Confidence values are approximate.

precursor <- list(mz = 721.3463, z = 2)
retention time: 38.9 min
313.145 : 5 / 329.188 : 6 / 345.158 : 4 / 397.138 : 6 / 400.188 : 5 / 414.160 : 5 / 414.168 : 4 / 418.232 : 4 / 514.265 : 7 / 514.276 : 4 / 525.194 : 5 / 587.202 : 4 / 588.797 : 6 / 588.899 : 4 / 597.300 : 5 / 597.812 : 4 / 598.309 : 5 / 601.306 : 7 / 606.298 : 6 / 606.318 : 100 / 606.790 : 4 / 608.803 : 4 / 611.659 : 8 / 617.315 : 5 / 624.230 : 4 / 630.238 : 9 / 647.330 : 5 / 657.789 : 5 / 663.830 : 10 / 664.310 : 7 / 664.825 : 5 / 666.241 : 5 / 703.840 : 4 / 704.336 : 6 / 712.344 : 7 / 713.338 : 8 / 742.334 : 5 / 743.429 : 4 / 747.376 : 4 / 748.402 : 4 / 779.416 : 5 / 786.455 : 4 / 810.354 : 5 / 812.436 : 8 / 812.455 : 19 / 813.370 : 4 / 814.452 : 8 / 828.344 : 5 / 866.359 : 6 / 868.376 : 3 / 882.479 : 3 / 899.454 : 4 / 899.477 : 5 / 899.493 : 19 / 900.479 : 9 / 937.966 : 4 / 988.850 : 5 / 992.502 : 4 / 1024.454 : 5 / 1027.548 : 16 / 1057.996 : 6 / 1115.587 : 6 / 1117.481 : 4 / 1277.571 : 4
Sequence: DDPSQSAN[Ammonia-loss]LLAEAK
Estimated probability: 35%
Close rivals: something unlisted - 65%
Explained peaks: y3-H2O (329.188) | b4-H2O (397.138) | y4 (418.232) | y10^2 (514.276) | b5-H2O (525.194) | y12-NH3^2 (597.812) | y12-NH3^2 M+1 (598.309) | y12^2 (606.318) | b6 (630.238) | y13^2 (663.830) | precursor-H2O^2 (712.344) | y8 (812.455) | y9 (899.477) | b10 (1024.454) | y10 (1027.548) | b13-H2O (1277.571)

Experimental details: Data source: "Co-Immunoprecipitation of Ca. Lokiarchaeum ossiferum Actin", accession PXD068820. Sample organism: Candidatus Lokiarchaeum ossiferum. Sample details: material: formaldehyde-crosslinked cell lysate; treatment: anti-Lokiactin antibody pull-down; extract: immunoprecipitation, on-bead digest. Protease: trypsin. Measurements were performed with timsTOF HT as the instrument.